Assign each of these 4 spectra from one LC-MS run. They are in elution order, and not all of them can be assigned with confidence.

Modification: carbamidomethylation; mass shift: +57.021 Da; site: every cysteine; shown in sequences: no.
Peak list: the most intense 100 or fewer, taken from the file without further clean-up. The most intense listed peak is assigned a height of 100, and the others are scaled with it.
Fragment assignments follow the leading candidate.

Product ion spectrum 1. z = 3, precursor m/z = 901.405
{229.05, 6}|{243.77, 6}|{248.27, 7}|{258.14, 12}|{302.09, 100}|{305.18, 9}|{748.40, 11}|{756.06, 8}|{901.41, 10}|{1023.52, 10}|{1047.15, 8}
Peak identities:
- 305.18: y3
- 748.40: y7
- 1023.52: y9
- 258.14: b3
First choice: SGIMEIEREDNDECFQGCIIGTK with an M+1 precursor, probability 60%

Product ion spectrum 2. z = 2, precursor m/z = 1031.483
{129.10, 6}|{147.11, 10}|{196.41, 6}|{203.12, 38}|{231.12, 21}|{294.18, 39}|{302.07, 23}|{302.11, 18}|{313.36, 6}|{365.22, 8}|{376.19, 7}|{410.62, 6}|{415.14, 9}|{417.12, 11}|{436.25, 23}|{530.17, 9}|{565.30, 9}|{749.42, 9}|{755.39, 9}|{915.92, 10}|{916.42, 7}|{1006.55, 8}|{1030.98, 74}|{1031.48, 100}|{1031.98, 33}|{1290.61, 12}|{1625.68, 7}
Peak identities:
- 147.11: y1
- 294.18: y2
- 365.22: y3
- 436.25: y4
- 565.30: y5
- 749.42: y7
- 1006.55: y9
- 915.92: y16++
- 231.12: b2
- 1625.68: b14
- 129.10: y1-H2O
- 203.12: a2
- 1030.98: parent++
- 916.42: y16++ isotope
- 1031.48: parent++ isotope
- 1031.98: parent++ 2nd isotope
First choice: MVSTDEDNYKEAIEAAFK with an M+1 precursor, probability 90%
Matched intensity: 77%; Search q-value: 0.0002; Residues the ladder does not order: M1-V2, S3-Y9, K10-E11, A12-I13

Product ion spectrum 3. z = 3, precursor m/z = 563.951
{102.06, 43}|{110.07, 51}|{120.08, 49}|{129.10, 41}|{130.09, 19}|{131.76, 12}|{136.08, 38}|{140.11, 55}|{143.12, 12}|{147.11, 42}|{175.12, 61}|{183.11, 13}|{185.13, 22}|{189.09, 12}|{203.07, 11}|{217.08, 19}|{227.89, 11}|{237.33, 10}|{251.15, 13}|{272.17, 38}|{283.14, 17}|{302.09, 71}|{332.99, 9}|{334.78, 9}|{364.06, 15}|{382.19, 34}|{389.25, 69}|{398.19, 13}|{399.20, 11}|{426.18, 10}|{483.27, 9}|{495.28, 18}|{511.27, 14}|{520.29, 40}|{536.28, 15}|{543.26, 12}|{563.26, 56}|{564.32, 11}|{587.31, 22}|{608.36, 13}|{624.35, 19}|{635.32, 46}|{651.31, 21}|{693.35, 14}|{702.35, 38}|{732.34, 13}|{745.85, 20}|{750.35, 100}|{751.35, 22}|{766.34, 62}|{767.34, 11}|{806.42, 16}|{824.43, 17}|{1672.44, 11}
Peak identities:
- 175.12: y1
- 389.25: y3
- 536.28: y4
- 651.31: y5
- 766.34: y6
- 382.19: b3
- 495.28: b4
- 608.36: b5
- 824.43: b7
- 587.31: y5-CH4SO
- 702.35: y6-CH4SO
- 806.42: b7-H2O
- 102.06: imm. E
- 110.07: imm. H
- 767.34: y6 isotope
First choice: LMHLLSEVDDM[Oxidation]TLR with an M+1 precursor, probability 98%
Matched intensity: 34%; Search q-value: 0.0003; Residues the ladder does not order: L1-H3, S6-E7, T12-L13

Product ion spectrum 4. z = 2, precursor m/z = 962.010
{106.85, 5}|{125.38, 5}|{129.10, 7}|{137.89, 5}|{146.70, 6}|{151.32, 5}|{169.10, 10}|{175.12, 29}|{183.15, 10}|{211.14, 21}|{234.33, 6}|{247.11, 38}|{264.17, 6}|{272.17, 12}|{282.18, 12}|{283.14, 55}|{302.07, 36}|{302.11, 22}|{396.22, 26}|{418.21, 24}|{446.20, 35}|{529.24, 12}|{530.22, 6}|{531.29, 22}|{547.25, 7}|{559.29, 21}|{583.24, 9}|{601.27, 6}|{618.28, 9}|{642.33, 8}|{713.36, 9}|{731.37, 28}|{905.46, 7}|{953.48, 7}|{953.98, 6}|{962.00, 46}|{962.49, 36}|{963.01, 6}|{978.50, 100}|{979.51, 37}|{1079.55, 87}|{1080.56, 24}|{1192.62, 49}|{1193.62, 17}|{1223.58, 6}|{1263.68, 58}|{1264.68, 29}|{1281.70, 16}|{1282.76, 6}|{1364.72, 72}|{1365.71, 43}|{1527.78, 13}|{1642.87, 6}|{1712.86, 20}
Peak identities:
- 175.12: y1
- 978.50: y7
- 1079.55: y8
- 1192.62: y9
- 1263.68: y10
- 1364.72: y11
- 1527.78: y12
- 1712.86: y14
- 905.46: y15++
- 211.14: b2
- 282.18: b3
- 396.22: b4
- 559.29: b5
- 731.37: b7
- 264.17: b3-H2O
- 642.33: b6-H2O
- 713.36: b7-H2O
- 183.15: a2
- 531.29: a5
- 953.48: parent-NH3++
- 962.00: parent++
- 169.10: int. PA
- 283.14: int. PAN
- 446.20: int. PANY
- 547.25: int. PANYT
- 618.28: int. PANYTA
- 953.98: parent-NH3++ isotope
- 979.51: y7 isotope
- 1080.56: y8 isotope
- 1193.62: y9 isotope
- 1264.68: y10 isotope
- 1365.71: y11 isotope
First choice: IPANYTALTPLW[Dioxidation]FLDR, probability 80%

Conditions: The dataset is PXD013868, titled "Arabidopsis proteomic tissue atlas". Sample from Arabidopsis thaliana. Recorded for this sample: strain: Columbia-0; genotype: wild type. The proteins had been digested by trypsin. Run on Q Exactive HF, fragmented with HCD.